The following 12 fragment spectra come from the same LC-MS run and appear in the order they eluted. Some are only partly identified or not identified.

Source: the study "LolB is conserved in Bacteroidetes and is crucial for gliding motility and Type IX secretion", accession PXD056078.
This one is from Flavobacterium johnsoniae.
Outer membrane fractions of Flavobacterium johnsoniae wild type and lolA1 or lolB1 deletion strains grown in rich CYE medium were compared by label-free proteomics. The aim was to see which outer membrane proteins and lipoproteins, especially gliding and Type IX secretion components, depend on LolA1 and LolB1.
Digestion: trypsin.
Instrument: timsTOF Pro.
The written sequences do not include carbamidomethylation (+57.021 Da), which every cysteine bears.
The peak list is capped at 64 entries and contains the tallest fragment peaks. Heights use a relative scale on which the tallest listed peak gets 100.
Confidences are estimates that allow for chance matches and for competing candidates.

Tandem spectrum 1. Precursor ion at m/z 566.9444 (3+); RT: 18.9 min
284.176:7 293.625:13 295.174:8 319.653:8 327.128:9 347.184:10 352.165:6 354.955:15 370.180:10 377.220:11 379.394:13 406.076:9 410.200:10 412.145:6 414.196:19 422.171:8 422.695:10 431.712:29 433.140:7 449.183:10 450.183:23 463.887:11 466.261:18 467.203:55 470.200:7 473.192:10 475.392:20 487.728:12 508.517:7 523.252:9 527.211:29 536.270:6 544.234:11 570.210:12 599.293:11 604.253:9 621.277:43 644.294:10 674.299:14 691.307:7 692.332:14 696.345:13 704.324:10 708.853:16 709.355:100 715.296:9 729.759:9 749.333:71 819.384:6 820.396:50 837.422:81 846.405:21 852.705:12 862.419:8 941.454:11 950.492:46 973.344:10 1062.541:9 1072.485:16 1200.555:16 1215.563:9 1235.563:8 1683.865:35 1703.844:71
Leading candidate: NHQSPGQLQENTAFK (0.90)
Monoisotopic mass: 1697.8121 Da
Peak assignments:
mz,ion
466.261,y4
709.355,y6
837.422,y7
950.492,y8
467.203,b4
621.277,b6
749.333,b7
862.419,b8
431.712,b8++
692.332,y6-NH3
820.396,y7-NH3
410.200,y7-H2O++
449.183,b4-H2O
604.253,b6-NH3
1215.563,b11-H2O

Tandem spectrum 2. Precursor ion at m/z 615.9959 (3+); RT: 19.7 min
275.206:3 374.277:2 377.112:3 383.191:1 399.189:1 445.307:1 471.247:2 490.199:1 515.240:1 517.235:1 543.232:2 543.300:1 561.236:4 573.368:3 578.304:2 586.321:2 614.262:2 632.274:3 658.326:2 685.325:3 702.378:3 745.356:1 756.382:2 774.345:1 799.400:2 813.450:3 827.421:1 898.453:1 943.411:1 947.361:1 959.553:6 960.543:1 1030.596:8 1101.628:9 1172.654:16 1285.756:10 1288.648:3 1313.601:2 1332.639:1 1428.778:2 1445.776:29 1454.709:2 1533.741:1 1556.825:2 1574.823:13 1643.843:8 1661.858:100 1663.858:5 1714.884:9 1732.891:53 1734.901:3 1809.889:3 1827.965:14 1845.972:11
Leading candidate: LASECLAAAKEEGAAVKK (0.99)
Monoisotopic mass: 1844.9666 Da
Peak assignments:
mz,ion
275.206,y2
374.277,y3
445.307,y4
573.368,y6
959.553,y9
1030.596,y10
1101.628,y11
1172.654,y12
1285.756,y13
1445.776,y14
1574.823,y15
1661.858,y16
1732.891,y17
578.304,y17+++
561.236,b5
745.356,b7
813.450,y8-H2O
1556.825,y15-H2O
1643.843,y16-H2O
1714.884,y17-H2O
383.191,b4-H2O
543.232,b5-H2O
1313.601,b13-NH3
1454.709,b15-H2O
1845.972,prec
377.112,internal-SEC
490.199,internal-SECL

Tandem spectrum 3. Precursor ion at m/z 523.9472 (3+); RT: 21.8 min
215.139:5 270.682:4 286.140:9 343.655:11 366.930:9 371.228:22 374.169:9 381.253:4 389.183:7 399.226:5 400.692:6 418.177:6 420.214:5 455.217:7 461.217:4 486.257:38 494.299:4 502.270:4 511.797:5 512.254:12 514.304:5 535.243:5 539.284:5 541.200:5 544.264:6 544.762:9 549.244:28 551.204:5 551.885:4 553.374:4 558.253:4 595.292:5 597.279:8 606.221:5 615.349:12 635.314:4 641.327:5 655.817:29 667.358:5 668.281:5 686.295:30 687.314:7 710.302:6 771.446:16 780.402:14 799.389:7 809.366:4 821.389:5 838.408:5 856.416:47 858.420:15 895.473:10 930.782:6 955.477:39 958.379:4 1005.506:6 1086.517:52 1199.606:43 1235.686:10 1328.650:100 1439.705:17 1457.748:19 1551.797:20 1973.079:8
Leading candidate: LKEIMVGIHNQCK (0.99)
Monoisotopic mass: 1568.8167 Da
Peak assignments:
mz,ion
549.244,y4
686.295,y5
343.655,y5++
799.389,y6
856.416,y7
955.477,y8
1086.517,y9
1199.606,y10
1328.650,y11
371.228,b3
615.349,b5
771.446,b7
418.177,y3-NH3
535.243,y9-NH3++
655.817,y11-H2O++
1439.705,y12-NH3
502.270,internal-KEIM

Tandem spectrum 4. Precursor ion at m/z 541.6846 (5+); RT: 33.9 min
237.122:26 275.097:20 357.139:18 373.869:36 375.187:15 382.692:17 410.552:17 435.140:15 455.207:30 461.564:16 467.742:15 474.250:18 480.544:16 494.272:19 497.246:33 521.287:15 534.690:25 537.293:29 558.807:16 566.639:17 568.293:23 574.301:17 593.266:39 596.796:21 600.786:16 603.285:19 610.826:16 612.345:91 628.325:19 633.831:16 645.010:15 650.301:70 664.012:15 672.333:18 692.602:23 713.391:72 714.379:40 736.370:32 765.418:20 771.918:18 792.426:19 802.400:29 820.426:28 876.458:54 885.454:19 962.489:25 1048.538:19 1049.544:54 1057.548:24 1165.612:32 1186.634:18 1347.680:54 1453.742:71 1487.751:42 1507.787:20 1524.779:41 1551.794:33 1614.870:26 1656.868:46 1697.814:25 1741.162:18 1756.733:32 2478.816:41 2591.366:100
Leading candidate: NENRLPLFHHLDVAATYTPRPDK (0.90)
Monoisotopic mass: 2703.3881 Da
Peak assignments:
mz,ion
612.345,y5
713.391,y6
876.458,y7
1048.538,y9
373.869,y10+++
792.426,y14++
574.301,y15+++
1656.868,b14
1165.612,y20-NH3++
820.426,b7-NH3

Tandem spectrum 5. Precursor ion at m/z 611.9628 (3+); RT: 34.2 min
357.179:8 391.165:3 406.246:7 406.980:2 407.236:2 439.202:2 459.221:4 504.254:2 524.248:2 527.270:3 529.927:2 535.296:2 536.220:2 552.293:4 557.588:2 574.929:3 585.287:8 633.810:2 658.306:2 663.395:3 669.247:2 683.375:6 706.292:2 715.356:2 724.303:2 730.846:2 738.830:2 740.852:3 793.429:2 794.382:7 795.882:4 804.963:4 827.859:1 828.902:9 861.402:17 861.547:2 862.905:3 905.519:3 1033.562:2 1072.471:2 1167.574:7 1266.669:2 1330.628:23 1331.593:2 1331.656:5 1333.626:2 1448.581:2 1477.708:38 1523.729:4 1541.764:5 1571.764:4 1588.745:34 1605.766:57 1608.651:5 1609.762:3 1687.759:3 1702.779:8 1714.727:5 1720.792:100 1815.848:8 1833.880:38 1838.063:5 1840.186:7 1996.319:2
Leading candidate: IDQFYDM(+15.99)IEKEMKK (0.99)
Monoisotopic mass: 1832.8689 Da
Peak assignments:
mz,ion
406.246,y3
535.296,y4
663.395,y5
905.519,y7
1167.574,y9
1330.628,y10
1477.708,y11
1605.766,y12
1720.792,y13
357.179,b3
504.254,b4
1687.759,b13
730.846,y11-NH3++
1541.764,y12-CH4SO
1588.745,y12-NH3
794.382,y12-H2O++
1702.779,y13-H2O
1833.880,prec

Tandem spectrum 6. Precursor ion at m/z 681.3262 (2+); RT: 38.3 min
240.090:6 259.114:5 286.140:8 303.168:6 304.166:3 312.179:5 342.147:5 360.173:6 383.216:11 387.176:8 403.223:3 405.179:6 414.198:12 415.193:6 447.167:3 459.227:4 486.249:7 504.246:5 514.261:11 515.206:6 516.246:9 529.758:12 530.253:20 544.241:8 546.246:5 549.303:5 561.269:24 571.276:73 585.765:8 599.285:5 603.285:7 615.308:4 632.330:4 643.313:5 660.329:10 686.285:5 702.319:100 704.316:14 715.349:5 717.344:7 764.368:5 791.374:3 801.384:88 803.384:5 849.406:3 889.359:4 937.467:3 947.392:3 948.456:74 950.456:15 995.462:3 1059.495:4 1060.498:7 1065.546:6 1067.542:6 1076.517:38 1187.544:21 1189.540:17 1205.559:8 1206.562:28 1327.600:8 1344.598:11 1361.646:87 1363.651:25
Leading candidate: GVEQFVMGMAHR (0.99)
Monoisotopic mass: 1360.6380 Da
Peak assignments:
mz,ion
312.179,y2
383.216,y3
514.261,y4
571.276,y5
702.319,y6
801.384,y7
948.456,y8
1076.517,y9
1205.559,y10
603.285,y10++
286.140,b3
414.198,b4
561.269,b5
660.329,b6
791.374,b7
1187.544,b11
1059.495,y9-NH3
530.253,y9-NH3++
544.241,b5-NH3
643.313,b6-NH3
585.765,b11-NH3++
1361.646,prec
405.179,internal-EQF
504.246,internal-VEQF

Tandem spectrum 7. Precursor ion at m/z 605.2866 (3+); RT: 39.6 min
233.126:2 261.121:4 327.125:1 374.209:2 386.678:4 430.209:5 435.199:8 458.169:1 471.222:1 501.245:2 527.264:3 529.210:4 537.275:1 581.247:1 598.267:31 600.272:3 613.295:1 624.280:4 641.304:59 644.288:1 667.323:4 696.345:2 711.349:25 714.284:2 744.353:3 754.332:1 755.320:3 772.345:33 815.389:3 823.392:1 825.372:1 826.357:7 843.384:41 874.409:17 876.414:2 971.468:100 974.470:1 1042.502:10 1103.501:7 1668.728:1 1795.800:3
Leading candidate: KWDPNMAPYIYMER (0.99)
Monoisotopic mass: 1812.8327 Da
Peak assignments:
mz,ion
435.199,y3
598.267,y4
711.349,y5
874.409,y6
971.468,y7
1042.502,y8
430.209,b3
527.264,b4
641.304,b5
772.345,b6
386.678,b6++
843.384,b7
1103.501,b9
581.247,y4-NH3
1668.728,y13-NH3
624.280,b5-NH3
754.332,b6-H2O
755.320,b6-NH3
825.372,b7-H2O
826.357,b7-NH3
744.353,a6
815.389,a7
374.209,internal-PYI
458.169,internal-DPNM
537.275,internal-PYIY

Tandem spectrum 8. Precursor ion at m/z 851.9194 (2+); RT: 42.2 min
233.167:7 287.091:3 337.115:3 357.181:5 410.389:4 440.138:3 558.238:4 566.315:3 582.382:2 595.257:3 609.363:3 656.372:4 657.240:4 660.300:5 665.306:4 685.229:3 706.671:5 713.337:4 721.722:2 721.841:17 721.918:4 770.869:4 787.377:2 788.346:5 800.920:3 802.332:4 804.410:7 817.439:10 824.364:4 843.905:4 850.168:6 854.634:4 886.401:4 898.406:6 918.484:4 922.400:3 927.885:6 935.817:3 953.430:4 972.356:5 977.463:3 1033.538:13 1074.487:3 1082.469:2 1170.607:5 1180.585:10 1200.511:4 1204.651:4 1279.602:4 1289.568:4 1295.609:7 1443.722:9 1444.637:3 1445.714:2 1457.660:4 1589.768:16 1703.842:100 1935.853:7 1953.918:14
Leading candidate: LFFDFDTNEGEKIK (0.90)
Monoisotopic mass: 1701.8250 Da
Peak assignments:
mz,ion
817.439,y7
918.484,y8
1180.585,y10
1295.609,y11
721.841,y12++
1589.768,y13
886.401,b7
713.337,y12-NH3++
233.167,a2

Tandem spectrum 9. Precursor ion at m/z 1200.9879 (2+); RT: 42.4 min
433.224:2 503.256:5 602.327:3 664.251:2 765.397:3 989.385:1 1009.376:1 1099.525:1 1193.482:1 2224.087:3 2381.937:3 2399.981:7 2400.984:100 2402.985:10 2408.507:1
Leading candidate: AENDYATEDFM(+15.99)M(+15.99)WYVAEQR (0.90)
Monoisotopic mass: 2399.9675 Da
Peak assignments:
mz,ion
503.256,y4
602.327,y5
765.397,y6
664.251,b6
1009.376,b9
2400.984,prec

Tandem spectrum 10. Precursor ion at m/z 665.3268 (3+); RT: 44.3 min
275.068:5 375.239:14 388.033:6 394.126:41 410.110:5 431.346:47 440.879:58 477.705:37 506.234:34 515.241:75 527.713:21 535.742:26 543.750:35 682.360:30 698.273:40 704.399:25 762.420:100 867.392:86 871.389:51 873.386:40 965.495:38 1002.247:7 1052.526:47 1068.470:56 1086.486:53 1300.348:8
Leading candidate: HNLLDYDASGFGTDLSIR (0.90)
Monoisotopic mass: 1992.9541 Da
Peak assignments:
mz,ion
375.239,y3
704.399,y6
965.495,y9
1052.526,y10
871.389,b7
515.241,b9++
1086.486,b10
543.750,b10++
506.234,b9-H2O++
1068.470,b10-H2O
394.126,internal-DYD

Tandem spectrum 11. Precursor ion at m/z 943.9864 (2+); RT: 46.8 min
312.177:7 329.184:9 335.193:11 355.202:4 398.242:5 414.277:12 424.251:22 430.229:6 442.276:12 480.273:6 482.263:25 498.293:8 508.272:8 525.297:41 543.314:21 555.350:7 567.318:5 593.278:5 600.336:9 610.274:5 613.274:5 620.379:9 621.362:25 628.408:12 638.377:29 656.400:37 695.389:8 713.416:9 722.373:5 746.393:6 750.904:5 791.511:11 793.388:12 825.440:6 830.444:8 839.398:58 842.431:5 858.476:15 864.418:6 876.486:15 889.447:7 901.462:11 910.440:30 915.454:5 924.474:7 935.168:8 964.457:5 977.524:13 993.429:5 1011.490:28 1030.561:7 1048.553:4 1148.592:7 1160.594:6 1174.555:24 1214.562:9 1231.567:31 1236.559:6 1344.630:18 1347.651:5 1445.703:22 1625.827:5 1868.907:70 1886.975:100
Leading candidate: LNTLTLGYTAPEMFTSK (0.99)
Monoisotopic mass: 1885.9496 Da
Peak assignments:
mz,ion
335.193,y3
482.263,y4
839.398,y7
910.440,y8
1011.490,y9
1174.555,y10
1231.567,y11
1344.630,y12
1445.703,y13
329.184,b3
543.314,b5
656.400,b6
713.416,b7
876.486,b8
977.524,b9
1048.553,b10
1214.562,y11-NH3
424.251,b4-H2O
525.297,b5-H2O
638.377,b6-H2O
858.476,b8-H2O
1030.561,b10-H2O
628.408,a6
430.229,internal-NTLT

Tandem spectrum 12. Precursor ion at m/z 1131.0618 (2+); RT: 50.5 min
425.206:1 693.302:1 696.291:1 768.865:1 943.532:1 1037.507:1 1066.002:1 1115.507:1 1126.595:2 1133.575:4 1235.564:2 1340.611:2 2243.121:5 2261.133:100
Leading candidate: VAIDAVNETIVMNVVHMDYK (0.60)
Peak assignments:
mz,ion
425.206,y3
693.302,y5
1037.507,y18-NH3++
2261.133,prec